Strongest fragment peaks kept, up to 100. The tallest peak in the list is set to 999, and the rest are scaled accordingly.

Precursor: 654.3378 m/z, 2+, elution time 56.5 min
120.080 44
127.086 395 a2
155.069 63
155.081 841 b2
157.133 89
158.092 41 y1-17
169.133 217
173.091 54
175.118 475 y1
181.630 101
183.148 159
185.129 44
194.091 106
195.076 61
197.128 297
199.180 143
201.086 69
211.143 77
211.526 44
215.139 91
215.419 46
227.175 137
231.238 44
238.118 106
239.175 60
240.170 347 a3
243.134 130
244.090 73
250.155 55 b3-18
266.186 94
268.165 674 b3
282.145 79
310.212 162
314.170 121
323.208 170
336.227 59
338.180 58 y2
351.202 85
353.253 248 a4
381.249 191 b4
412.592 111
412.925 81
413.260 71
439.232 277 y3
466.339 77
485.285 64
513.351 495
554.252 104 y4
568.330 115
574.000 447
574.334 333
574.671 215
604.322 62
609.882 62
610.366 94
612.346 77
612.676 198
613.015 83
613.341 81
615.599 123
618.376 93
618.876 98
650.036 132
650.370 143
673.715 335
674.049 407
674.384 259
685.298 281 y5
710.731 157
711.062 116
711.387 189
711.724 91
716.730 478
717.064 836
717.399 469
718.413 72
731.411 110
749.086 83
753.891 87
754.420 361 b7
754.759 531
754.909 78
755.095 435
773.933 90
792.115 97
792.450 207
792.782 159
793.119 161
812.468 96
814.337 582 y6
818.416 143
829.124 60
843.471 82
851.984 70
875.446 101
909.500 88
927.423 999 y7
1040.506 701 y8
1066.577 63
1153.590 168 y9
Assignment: GPIILEMDTYR
Est. probability: 0.99
Close rivals: none
Chemical formula: C58H94N14O18S
Theoretical neutral mass: 1306.6591 Da
Intensity explained: 35%
Bonds covered: 9 of 10
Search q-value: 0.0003
Neutral mass: 1306.661 Da

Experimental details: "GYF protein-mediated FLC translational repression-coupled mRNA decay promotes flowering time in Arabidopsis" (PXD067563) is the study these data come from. Biological source: Arabidopsis thaliana. Experimental condition: material: seedlings; time: 1 week old; genotype: gyf-1 complemented with pGYF1-GYF1-GFP; treatment: GFP-Trap pull-down; extract: GFP-Trap immunoprecipitate, on-bead digest. enzyme=trypsin. Precursors were fragmented using HCD; instrument: Orbitrap Eclipse.